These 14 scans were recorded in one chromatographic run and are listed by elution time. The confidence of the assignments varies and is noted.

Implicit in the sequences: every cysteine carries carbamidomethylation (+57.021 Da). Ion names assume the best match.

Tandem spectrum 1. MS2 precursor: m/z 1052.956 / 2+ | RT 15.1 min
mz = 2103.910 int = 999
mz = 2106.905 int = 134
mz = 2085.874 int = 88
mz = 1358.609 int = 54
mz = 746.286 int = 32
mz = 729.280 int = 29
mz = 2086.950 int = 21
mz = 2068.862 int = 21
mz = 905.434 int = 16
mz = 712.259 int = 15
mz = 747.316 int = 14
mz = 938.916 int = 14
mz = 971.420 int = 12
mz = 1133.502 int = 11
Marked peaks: 1133.502: y10+ | 1358.609: y12+ +PQ | 971.420: b9+ | 729.280: b7-NH3+ | 2103.910: precursor+
Ranked matches:
1. NNTSNSQPQNN[Deamidated]SNQQQSGR with an M+1 precursor | 40%
Observed mass: 2103.897 Da (M+1 peak)

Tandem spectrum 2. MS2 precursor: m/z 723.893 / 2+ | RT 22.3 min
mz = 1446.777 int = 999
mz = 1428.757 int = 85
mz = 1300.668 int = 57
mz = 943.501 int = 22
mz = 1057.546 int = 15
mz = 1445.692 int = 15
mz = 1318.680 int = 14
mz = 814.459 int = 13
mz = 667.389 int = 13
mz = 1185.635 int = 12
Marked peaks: 667.389: b6+ | 814.459: b7+ +F | 943.501: b8+ +E | 1057.546: b9+ +N | 1185.635: b10+ +K | 1300.668: b11+ +N[Deamidated] | 1446.777: precursor+
Ranked matches:
1. RPTVNVFENKN[Deamidated]K | 85%
Mods: deamidation on N11
Elemental formula: C63H103N19O20
Observed mass: 1445.771 Da

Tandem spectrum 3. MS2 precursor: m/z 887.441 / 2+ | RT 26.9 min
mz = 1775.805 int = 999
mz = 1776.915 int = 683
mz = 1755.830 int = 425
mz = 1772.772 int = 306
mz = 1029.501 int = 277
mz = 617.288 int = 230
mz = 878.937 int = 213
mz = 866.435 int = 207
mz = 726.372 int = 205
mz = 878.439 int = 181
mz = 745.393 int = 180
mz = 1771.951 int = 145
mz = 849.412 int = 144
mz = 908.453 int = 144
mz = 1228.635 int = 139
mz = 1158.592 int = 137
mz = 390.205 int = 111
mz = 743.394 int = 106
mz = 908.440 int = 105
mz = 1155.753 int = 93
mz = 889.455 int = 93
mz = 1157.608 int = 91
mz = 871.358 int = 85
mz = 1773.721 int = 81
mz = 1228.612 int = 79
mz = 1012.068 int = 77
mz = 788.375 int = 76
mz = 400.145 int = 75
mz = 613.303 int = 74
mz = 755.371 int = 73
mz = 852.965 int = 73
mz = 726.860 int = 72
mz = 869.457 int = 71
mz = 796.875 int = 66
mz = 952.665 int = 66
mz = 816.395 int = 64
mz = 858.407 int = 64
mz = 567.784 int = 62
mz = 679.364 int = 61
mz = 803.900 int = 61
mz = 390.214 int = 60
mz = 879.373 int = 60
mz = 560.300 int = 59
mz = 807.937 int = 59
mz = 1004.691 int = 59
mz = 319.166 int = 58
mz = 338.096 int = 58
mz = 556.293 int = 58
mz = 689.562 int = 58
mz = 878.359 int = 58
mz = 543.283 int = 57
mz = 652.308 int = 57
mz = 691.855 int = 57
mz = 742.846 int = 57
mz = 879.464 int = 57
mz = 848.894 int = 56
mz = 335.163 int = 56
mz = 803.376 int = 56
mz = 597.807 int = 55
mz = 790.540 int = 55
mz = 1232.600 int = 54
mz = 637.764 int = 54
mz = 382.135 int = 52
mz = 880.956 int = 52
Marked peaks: 319.166: y3+ +SGR | 390.205: y4+ +A | 652.308: y6+ +FD | 866.435: y8+ +TL | 1029.501: y9+ +Y | 1157.608: y10+ +K | 1228.635: y11+ +A | 743.394: y13++ +Q[Deamidated]K | 617.288: b6+ | 745.393: b7+ +K | 908.453: b8+ +Y | 849.412: y8-NH3+ | 400.145: b4-H2O+ | 878.439: precursor-H2O++ | 878.937: precursor-NH3++
Ranked matches:
1. NSSQ[Deamidated]KAKYTLFDASGR | 80%
2. N[Deamidated]SSQKAKYTLFDASGR | 10%
Observed mass: 1772.867 Da

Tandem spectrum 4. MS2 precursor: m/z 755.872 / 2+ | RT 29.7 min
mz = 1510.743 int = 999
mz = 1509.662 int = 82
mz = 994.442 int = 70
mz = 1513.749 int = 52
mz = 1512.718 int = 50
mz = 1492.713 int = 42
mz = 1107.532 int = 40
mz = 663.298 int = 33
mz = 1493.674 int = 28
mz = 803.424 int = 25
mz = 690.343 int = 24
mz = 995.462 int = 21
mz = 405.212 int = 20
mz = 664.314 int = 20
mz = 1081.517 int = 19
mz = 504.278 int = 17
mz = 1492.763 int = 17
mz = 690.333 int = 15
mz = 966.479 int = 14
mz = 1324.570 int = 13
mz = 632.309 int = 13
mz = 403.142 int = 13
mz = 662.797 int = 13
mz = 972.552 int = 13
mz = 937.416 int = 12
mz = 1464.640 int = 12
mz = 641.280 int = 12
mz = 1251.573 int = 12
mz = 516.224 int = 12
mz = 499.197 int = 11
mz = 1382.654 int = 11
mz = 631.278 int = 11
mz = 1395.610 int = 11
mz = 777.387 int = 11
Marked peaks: 504.278: y4+ | 690.343: y6+ +GQ[Deamidated] | 803.424: y7+ +L | 966.479: y8+ +Y | 1081.517: y9+ +D | 1382.654: y12+ +TAE | 1510.743: precursor+
Ranked matches:
1. KTAEDYLGQ[Deamidated]EVTR | 90%
Mods: deamidation on Q9
Elemental formula: C64H103N17O25
Observed mass: 1509.729 Da

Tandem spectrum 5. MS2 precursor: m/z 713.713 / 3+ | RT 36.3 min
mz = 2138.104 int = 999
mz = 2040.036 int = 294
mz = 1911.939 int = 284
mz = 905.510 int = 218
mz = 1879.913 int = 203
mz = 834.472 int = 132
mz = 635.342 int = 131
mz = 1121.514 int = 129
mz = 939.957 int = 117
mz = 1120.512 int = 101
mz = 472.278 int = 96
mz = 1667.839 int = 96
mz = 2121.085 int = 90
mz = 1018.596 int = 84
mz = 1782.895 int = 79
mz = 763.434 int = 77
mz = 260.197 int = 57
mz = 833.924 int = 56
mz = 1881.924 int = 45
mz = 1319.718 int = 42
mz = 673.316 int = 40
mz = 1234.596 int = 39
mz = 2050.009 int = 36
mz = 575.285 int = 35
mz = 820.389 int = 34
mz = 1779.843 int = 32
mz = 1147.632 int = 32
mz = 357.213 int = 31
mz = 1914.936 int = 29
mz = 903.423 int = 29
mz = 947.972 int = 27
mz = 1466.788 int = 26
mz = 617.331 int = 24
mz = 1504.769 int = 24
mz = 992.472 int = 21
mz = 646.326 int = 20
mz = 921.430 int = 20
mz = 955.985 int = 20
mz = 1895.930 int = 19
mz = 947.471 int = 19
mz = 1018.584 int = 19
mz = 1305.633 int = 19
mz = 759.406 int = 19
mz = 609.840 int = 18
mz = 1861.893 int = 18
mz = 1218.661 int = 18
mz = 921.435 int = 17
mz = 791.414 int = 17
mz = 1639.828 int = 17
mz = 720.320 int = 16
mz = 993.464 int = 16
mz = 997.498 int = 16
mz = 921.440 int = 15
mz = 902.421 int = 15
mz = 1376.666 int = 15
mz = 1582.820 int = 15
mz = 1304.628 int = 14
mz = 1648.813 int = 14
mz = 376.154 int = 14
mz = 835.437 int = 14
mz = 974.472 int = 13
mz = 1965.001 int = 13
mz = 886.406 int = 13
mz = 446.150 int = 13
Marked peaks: 260.197: y2+ +IK | 472.278: y4+ +PD | 635.342: y5+ +Y | 763.434: y6+ +K | 834.472: y7+ +A | 905.510: y8+ +A | 1018.596: y9+ +L | 1147.632: y10+ +E | 1218.661: y11+ +A | 609.840: y11++ | 1319.718: y12+ +T | 1466.788: y13+ +F | 791.414: y14++ +N[Deamidated] | 1782.895: y16+ +NS | 1911.939: y17+ +E | 2040.036: y18+ +K | 357.213: b3+ +VKE | 673.316: b6+ +NSN[Deamidated] | 820.389: b7+ +F | 921.430: b8+ +T | 992.472: b9+ +A | 1121.514: b10+ +E | 1234.596: b11+ +L | 1305.633: b12+ +A | 1376.666: b13+ +A | 1504.769: b14+ +K | 1667.839: b15+ +Y | 1879.913: b17+ +PD | 617.331: y5-H2O+ | 947.471: y17-H2O++ | 903.423: b8-H2O+ | 974.472: b9-H2O+ | 1861.893: b17-H2O+ | 1639.828: a15+ | 376.154: internal YPD | 446.150: internal ENSN[Deamidated] | 947.972: y17-H2O++ 13C
Ranked matches:
1. VKENSN[Deamidated]FTAELAAKYPDIK | 90%
2. VKEN[Deamidated]SNFTAELAAKYPDIK | 10%
Mods: deamidation on N6
Elemental formula: C96H151N23O32
Observed mass: 2138.117 Da

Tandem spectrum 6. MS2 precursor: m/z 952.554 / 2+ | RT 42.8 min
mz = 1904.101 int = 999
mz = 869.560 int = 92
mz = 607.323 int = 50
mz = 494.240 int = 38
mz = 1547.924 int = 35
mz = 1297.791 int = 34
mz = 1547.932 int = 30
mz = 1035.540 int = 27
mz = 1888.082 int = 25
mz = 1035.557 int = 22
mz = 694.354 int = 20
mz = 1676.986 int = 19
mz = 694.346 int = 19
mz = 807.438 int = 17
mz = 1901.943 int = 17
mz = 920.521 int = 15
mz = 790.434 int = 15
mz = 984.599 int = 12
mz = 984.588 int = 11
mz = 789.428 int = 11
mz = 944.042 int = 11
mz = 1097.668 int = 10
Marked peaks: 869.560: y8+ | 984.588: y9+ +D | 1097.668: y10+ +I | 1297.791: y12+ +SI | 1547.924: y14+ +HI | 1676.986: y15+ +Q[Deamidated] | 494.240: b4+ | 607.323: b5+ +I | 694.354: b6+ +S | 807.438: b7+ +I | 920.521: b8+ +I | 1035.540: b9+ +D | 789.428: b7-H2O+ | 944.042: precursor-NH3++ | 1904.101: precursor+
Ranked matches:
1. NIQ[Deamidated]HISIIDPTGIVVKR | 75%
2. N[Deamidated]IQHISIIDPTGIVVKR | 20%
Observed mass: 1903.093 Da

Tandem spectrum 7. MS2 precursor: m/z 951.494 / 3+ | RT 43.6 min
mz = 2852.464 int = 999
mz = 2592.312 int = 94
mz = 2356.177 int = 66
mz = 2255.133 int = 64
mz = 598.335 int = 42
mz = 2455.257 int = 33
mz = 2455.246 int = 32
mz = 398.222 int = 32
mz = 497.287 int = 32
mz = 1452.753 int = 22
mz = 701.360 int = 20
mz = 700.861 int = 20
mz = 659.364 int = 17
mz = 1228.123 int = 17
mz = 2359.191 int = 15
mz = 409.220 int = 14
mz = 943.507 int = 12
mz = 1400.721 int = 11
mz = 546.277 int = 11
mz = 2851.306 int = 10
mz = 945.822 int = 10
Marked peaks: 409.220: y3+ +AYR | 546.277: y4+ +H | 659.364: y5+ +I | 943.507: y8+ +GNI | 1400.721: y12+ | 700.861: y12++ | 2255.133: y20+ | 2356.177: y21+ +T | 2455.246: y22+ +V | 1228.123: y22++ | 2592.312: y23+ +H | 398.222: b3+ +FIH | 497.287: b4+ +V | 598.335: b5+ +T | 1452.753: b13+ | 945.822: precursor-NH3+++ | 2852.464: precursor+ | 701.360: y12++ 13C
Ranked matches:
1. FIHVTPVNLSTNQ[Deamidated]PTMQGNIIHAYR | 40%
2. FIHVTPVN[Deamidated]LSTNQPTMQGNIIHAYR | 25%
3. FIHVTPVNLSTN[Deamidated]QPTMQGNIIHAYR | 20%
Observed mass: 2851.460 Da

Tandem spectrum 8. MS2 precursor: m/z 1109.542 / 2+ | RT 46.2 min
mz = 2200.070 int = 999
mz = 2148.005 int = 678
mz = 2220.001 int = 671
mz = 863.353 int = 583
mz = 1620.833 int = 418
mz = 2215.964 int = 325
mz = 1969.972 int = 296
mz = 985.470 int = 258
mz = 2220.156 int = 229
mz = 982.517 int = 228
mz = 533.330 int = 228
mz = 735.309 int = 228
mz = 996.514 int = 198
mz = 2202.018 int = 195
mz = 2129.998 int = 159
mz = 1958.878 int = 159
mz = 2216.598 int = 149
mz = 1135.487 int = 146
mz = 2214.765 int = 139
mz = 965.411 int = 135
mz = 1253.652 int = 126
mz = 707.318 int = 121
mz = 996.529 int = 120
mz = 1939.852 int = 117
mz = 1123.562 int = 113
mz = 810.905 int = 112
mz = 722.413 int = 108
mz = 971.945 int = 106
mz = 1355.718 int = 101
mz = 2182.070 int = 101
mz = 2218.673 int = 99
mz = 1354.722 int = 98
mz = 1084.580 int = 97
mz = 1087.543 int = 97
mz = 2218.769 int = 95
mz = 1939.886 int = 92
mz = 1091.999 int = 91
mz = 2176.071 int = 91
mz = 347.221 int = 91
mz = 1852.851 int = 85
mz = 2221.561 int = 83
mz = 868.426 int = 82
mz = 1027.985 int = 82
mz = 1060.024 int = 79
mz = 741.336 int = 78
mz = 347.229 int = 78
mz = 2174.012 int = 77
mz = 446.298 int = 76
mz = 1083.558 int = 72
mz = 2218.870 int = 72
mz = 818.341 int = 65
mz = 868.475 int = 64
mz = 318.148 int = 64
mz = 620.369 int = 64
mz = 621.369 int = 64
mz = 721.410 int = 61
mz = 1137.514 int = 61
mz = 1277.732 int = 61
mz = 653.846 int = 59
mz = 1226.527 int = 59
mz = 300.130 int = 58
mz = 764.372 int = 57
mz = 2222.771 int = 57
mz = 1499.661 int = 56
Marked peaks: 347.229: y3+ +SLK | 446.298: y4+ +V | 533.330: y5+ +S | 620.369: y6+ +S | 721.410: y7+ +T | 868.475: y8+ +F | 982.517: y9+ +N | 1083.558: y10+ +T | 1253.652: y12+ +GI | 1354.722: y13+ +T | 1620.833: y15+ +HQ[Deamidated] | 810.905: y15++ | 868.426: y16++ +D | 1969.972: y18+ +SF | 985.470: y18++ | 735.309: b6+ | 965.411: b8+ +Q[Deamidated]T | 1135.487: b10+ +GI | 1958.878: b18+ | 318.148: b3-H2O+ | 1027.985: b19-NH3++ | 707.318: a6+ | 1355.718: y13+ 13C
Ranked matches:
1. TFSFDHQ[Deamidated]TGITNFTSSVSLK | 90%
Mods: deamidation on Q7
Elemental formula: C99H148N24O34
Observed mass: 2217.069 Da

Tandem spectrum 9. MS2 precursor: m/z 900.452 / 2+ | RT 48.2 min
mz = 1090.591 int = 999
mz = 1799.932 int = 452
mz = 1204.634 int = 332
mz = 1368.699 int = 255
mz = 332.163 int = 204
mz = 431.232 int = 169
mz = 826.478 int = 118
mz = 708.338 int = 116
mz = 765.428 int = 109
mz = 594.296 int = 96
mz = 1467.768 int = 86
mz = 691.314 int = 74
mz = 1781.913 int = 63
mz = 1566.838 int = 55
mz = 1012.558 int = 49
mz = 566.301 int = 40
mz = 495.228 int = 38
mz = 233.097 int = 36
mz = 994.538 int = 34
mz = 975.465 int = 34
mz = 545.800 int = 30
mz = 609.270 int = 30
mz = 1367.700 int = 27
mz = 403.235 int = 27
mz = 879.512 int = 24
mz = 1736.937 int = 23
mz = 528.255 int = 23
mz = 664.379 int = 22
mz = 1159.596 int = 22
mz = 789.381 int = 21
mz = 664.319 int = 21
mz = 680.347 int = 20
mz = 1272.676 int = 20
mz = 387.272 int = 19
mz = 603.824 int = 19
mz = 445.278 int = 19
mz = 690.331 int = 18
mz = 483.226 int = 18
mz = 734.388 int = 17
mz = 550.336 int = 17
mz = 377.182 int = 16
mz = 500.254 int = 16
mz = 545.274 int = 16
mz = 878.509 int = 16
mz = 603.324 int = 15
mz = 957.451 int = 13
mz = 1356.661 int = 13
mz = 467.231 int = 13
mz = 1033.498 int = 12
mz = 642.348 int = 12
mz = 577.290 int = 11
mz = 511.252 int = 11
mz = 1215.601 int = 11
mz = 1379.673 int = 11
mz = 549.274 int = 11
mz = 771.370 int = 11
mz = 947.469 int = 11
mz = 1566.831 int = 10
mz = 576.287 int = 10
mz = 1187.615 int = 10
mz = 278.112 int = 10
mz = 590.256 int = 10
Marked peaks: 387.272: y3+ +IVR | 550.336: y4+ +Y | 664.379: y5+ +N | 765.428: y6+ +T | 878.509: y7+ +I | 1090.591: y9+ +PD | 545.800: y9++ | 1368.699: y11+ +YN[Deamidated] | 1467.768: y12+ +V | 734.388: y12++ | 1566.831: y13+ +V | 233.097: b2+ +TM | 332.163: b3+ +V | 431.232: b4+ +V | 594.296: b5+ +Y | 1187.615: y10-H2O+ | 576.287: b5-H2O+ | 691.314: b6-H2O+ | 403.235: a4+ | 566.301: a5+ | 278.112: internal NY | 577.290: b5-H2O+ 13C | 879.512: y7+ 13C
Ranked matches:
1. TMVVYN[Deamidated]PDITNYIVR with an M+1 precursor | 90%
Mods: deamidation on N6
Elemental formula: C81H127N19O25S
Observed mass: 1798.889 Da (M+1 peak)

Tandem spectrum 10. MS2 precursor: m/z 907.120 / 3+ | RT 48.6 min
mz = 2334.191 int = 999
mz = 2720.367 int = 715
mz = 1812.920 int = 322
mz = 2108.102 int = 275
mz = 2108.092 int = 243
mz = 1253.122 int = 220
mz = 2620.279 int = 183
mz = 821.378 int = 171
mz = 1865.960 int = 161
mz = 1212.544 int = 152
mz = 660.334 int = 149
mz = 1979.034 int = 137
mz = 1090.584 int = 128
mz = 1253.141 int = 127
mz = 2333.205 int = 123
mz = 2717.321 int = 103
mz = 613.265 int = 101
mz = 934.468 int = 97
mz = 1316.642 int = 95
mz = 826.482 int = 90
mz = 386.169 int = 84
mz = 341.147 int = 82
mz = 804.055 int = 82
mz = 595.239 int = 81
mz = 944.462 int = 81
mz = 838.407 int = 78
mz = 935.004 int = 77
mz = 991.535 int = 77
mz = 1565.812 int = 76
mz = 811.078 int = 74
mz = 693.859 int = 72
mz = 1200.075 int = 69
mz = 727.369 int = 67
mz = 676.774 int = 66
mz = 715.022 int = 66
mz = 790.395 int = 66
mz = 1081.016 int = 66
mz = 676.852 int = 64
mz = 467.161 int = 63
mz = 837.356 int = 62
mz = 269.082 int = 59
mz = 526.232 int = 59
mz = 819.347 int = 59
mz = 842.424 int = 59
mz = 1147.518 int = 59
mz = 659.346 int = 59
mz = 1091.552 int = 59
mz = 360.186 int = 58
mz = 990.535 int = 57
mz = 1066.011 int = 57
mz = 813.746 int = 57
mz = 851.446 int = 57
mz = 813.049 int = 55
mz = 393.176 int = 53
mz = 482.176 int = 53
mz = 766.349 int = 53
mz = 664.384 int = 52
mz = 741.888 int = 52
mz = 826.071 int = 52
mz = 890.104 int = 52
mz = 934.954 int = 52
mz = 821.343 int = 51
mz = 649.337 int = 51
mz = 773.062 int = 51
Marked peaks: 676.852: y11++ | 1865.960: y16+ | 1979.034: y17+ +I | 2108.092: y18+ +E | 2334.191: y20+ +PE | 1253.122: y22++ +GN | 2620.279: y23+ +D | 386.169: b4+ | 595.239: b6-NH3+ | 837.356: b8-NH3+ | 341.147: internal NPE
Ranked matches:
1. VDGNPEEILAQNSYNELSQLQ[Deamidated]TKK | 20%
2. VDGNPEEILAQNSYNELSQ[Deamidated]LQTKK | 20%
3. VDGNPEEILAQNSYN[Deamidated]ELSQLQTKK | 15%
4. VDGNPEEILAQ[Deamidated]NSYNELSQLQTKK | 10%
Observed mass: 2718.338 Da

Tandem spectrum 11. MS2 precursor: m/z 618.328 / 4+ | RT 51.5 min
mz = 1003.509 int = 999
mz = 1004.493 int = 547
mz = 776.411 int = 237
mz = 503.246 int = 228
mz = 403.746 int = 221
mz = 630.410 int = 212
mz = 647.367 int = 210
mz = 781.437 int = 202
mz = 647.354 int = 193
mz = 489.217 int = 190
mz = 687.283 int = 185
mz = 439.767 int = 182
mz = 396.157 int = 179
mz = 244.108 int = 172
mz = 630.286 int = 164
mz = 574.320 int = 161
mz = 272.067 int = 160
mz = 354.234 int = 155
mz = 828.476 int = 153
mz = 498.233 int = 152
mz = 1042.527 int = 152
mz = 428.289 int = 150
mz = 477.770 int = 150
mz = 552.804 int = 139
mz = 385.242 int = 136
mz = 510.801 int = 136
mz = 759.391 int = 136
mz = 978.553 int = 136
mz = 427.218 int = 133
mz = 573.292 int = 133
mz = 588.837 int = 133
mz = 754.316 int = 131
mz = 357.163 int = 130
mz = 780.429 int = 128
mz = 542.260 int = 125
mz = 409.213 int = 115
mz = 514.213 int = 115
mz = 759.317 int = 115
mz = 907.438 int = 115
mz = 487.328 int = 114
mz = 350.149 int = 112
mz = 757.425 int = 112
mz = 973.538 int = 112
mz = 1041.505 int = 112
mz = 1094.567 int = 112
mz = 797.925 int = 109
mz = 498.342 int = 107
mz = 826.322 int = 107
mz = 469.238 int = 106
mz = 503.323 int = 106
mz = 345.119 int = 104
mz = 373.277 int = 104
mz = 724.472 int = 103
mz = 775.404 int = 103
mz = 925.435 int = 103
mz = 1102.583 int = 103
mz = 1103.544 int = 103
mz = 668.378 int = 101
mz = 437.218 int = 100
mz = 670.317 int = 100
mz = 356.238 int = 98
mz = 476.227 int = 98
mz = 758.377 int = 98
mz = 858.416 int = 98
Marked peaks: 487.328: y4+ | 647.354: y5+ +C | 775.404: y6+ +Q | 1003.509: y8+ +PM | 1102.583: y9+ +V | 759.391: y13++ | 758.377: y6-NH3+ | 1094.567: b11-H2O+ | 776.411: y6+ 13C
Ranked matches:
1. TLIVAPQTAGCVGVVPMQCLQVK with an M+1 precursor | 40%
2. TLIVAPQTAGCVGVVPMQ[Deamidated]CLQVK | 30%
3. TLIVAPQ[Deamidated]TAGCVGVVPMQCLQVK | 20%
Observed mass: 2469.283 Da (M+1 peak)

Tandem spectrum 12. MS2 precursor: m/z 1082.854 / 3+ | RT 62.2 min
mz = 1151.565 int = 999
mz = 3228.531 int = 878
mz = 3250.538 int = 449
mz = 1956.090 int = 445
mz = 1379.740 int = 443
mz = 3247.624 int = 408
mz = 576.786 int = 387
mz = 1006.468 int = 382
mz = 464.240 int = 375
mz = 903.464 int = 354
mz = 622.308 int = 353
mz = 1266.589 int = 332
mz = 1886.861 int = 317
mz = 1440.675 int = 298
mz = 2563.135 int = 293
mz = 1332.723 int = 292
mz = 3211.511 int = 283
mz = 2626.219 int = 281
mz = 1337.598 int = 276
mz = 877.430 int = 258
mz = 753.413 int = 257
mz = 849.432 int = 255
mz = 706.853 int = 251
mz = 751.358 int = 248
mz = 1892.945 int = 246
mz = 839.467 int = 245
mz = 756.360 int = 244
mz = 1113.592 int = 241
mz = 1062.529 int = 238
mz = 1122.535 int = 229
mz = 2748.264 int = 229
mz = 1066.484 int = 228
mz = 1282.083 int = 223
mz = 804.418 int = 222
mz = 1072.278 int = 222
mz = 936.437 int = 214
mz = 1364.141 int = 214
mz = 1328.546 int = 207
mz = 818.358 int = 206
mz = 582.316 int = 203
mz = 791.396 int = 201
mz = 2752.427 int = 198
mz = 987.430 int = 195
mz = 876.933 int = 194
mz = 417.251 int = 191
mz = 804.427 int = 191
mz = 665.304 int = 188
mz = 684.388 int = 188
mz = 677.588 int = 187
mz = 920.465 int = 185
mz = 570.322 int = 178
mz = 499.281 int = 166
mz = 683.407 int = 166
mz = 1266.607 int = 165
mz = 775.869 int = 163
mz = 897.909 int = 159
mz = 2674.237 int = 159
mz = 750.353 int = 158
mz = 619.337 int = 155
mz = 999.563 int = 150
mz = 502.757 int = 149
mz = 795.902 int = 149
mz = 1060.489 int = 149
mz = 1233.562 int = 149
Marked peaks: 417.251: y4+ | 619.337: y6+ +TT | 804.418: y8+ +NA | 1151.565: y11+ +PSY | 1266.589: y12+ +D | 1440.675: y14+ +SS | 756.360: y15++ +A | 1886.861: y18+ +FID | 1066.484: y21++ +SSA | 2563.135: y26+ | 1282.083: y26++ | 499.281: b5+ | 570.322: b6+ +A | 683.407: b7+ +I | 999.563: b11+ | 1892.945: b20+ | 753.413: b8-NH3+ | 839.467: b9-H2O+
Ranked matches:
1. LANSIAISSAAN[Deamidated]SSAFIDASSDPSYNATTNVGK with an M+1 precursor | 90%
Mods: deamidation on N12
Elemental formula: C137H217N37O54
Observed mass: 3245.540 Da (M+1 peak)

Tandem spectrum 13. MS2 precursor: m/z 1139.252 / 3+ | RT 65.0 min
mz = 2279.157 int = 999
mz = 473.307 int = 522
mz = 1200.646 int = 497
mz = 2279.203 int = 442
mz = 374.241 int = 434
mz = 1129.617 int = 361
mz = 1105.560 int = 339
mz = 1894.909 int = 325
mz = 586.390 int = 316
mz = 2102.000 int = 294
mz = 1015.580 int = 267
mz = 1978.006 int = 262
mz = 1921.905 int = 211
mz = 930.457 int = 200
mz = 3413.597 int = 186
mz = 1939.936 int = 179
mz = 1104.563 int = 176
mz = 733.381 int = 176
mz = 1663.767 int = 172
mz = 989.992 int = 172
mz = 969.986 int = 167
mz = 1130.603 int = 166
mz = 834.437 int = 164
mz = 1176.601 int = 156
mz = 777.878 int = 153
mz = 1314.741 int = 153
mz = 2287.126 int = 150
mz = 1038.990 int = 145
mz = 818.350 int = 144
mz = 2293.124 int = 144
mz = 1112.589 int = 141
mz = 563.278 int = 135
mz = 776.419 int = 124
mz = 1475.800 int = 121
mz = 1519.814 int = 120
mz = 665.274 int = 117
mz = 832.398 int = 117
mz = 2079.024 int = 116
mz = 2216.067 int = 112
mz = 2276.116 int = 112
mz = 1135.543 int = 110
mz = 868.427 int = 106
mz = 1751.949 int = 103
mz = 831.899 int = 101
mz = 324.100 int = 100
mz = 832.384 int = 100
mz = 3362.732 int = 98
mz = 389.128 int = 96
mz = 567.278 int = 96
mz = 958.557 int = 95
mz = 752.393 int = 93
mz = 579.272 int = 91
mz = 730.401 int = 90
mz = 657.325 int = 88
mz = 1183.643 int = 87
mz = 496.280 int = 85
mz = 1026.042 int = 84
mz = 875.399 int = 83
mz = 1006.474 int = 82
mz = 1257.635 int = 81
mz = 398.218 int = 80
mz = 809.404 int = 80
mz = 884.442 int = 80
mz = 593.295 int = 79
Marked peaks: 374.241: y3+ +LNK | 473.307: y4+ +V | 586.390: y5+ +I | 958.557: y9+ | 1015.580: y10+ +G | 1129.617: y11+ +N | 1200.646: y12+ +A | 563.278: b5+ | 733.381: b7+ +GL | 834.437: b8+ +T | 1006.474: b10+ +N[Deamidated]G | 1105.560: b11+ +V | 1176.601: b12+ +A | 1663.767: b16+ | 1939.936: b18+ +YL | 2216.067: b20+ +YL | 2287.126: b21+ +A | 1112.589: y11-NH3+ | 1183.643: y12-NH3+ | 730.401: y14-NH3++ | 2293.124: y21-H2O+ | 1257.635: b13-H2O+ | 1921.905: b18-H2O+ | 324.100: internal CY
Ranked matches:
1. VFSQTGLTN[Deamidated]GVAVNNCYLYLANGTDGVIVLNK | 80%
Observed mass: 3414.734 Da

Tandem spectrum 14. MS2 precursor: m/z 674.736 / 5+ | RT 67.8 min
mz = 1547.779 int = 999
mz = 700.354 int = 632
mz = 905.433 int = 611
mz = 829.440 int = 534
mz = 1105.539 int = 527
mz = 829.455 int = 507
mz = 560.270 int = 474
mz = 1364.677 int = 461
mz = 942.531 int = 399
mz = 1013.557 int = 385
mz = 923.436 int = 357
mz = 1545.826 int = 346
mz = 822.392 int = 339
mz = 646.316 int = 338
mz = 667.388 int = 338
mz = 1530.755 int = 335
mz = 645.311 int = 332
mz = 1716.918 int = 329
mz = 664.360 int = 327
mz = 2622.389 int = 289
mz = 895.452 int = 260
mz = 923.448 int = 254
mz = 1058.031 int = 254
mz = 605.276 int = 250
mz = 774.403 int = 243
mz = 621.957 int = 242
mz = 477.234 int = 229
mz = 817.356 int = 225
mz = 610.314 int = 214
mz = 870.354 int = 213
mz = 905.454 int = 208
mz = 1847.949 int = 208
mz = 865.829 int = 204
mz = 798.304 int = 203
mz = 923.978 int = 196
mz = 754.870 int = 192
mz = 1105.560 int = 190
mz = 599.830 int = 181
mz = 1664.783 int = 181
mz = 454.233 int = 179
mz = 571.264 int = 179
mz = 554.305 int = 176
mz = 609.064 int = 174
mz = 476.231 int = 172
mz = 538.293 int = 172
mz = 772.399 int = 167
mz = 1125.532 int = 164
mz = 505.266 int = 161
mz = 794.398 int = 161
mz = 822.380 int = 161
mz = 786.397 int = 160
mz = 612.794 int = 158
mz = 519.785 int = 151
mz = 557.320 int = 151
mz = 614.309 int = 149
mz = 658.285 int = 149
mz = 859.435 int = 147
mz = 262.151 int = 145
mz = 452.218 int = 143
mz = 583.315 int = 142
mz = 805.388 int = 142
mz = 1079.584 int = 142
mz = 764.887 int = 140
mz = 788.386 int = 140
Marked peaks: 829.440: y6+ | 942.531: y7+ +I | 1013.557: y8+ +A | 599.830: y10++ +GQ | 1547.779: y13+ +FSN[Deamidated] | 774.403: y13++ | 859.435: y15++ +GL | 923.978: y16++ +E | 822.392: b7+ | 923.436: b8+ +T | 1530.755: y13-NH3+ | 658.285: b6-NH3+ | 905.433: b8-H2O+ | 1105.539: b10-H2O+ | 610.314: b11-NH3++ | 794.398: a7+
Ranked matches:
1. FREAGNFTISLEGTEGLFSN[Deamidated]GQAIYLYDKK | 80%
Observed mass: 3368.644 Da

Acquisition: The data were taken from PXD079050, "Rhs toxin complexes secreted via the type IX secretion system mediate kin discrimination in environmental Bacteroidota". Biological source: Chryseobacterium nematophagum. Sample conditions: material: culture supernatant (secreted proteins); genotype: wild type; time: overnight culture; extract: TCA precipitation. Enzyme used for proteolysis: trypsin. Tandem mass spectra were obtained on timsTOF HT.